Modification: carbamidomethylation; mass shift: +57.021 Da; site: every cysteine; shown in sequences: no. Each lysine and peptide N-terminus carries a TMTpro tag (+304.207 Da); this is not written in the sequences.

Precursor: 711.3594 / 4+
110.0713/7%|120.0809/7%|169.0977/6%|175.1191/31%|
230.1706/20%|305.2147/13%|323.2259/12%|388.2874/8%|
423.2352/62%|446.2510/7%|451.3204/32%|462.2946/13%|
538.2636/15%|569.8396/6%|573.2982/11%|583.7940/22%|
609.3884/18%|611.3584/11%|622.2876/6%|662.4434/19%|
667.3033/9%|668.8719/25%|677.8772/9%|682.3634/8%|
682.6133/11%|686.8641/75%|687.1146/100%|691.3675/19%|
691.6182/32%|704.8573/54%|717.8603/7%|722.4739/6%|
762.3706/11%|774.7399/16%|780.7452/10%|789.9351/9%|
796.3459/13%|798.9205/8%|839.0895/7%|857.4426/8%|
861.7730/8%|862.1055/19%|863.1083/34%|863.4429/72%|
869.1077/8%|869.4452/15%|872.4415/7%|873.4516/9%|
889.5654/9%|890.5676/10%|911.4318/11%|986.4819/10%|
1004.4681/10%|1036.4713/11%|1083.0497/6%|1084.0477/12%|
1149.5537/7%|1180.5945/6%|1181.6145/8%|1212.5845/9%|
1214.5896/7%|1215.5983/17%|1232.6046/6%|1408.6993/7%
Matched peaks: 175.1191 y1 +R, 423.2352 y3 +FT, 538.2636 y4 +D, 667.3033 y5 +E, 796.3459 y6 +E, 583.7940 y9++ +ITR, 1408.6993 y11 +IE, 704.8573 y11++, 762.3706 y12++ +D, 462.2946 b3++ +KGE, 569.8396 b5++ +SQ, 717.8603 b7++ +T(+79.97)D, 1036.4713 y8-NH3, 1149.5537 y9-NH3, 911.4318 y15-H3PO4++, 1004.4681 y17-H3PO4++, 611.3584 b6-H3PO4++, 668.8719 b7-H3PO4++, 789.9351 b9-H3PO4++, 686.8641 precursor-H3PO4++++, 120.0809 immonium F, 305.2147 cleaved tag, 687.1146 precursor-H3PO4++++ isotope
Matches:
1. KGESQT(+79.97)DIEITREEDFTR (75%)
2. KGES(+79.97)QTDIEITREEDFTR (25%)
The fragments leave the site open.
Source protein: T-complex protein 1 subunit gamma (CCT3, P49368); Location: 249-266; Organism: Homo sapiens; Observed mass: 2841.408 Da

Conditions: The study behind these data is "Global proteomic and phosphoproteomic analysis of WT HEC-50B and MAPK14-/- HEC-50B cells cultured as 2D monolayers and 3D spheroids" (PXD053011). The analysed material came from Homo sapiens. Conditions of this sample: strain: HEC-50B; material: cells; time: 12 days culture; extract: phosphopeptides (Fe-NTA enrichment); mixed conditions: wild type and MAPK14 knockout, 2D monolayer and 3D spheroid; fraction: 3. Digestion was done with trypsin. Acquisition details: instrument Orbitrap Exploris 480, fragmentation HCD.